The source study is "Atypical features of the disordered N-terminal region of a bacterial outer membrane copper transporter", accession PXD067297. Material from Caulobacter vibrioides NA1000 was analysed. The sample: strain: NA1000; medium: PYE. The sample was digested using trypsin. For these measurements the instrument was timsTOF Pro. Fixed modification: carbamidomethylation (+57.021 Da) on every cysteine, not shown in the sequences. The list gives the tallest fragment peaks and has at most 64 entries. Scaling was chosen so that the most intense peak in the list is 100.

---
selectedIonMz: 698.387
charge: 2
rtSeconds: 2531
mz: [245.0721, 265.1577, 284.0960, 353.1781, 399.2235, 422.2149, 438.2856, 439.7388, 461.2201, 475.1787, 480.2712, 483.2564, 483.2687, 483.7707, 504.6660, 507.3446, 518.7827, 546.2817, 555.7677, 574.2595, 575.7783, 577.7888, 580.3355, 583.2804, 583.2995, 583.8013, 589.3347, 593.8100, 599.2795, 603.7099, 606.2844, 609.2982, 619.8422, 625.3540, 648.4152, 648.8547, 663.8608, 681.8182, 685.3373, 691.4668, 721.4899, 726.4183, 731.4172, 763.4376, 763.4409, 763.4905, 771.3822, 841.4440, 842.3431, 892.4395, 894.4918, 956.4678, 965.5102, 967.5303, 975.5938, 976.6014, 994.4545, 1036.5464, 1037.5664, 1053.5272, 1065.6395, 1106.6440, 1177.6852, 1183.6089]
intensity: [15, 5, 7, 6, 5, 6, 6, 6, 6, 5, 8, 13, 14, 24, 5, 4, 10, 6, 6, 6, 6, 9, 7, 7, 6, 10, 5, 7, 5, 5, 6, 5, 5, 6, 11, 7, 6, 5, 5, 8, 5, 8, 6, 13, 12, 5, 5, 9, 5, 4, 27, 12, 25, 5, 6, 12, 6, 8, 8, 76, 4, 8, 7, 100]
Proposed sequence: VIPLRPALDMAAE
Est. probability: 0.55
Labelled peaks:
| m/z | ion |
|---|---|
| 438.2856 | int(LRPA) |
| 580.3355 | b11-H2O(2+) |
| 583.2995 | y11-H2O(2+) |
| 583.8013 | y11-NH3(2+) |
| 589.3347 | b11(2+) |
| 648.4152 | int(PLRPAL) |
| 648.8547 | y12(2+) |
| 956.4678 | y9-NH3 |
| 975.5938 | b9 |
| 1106.6440 | b10 |
| 1177.6852 | b11 |
| 1183.6089 | y11 |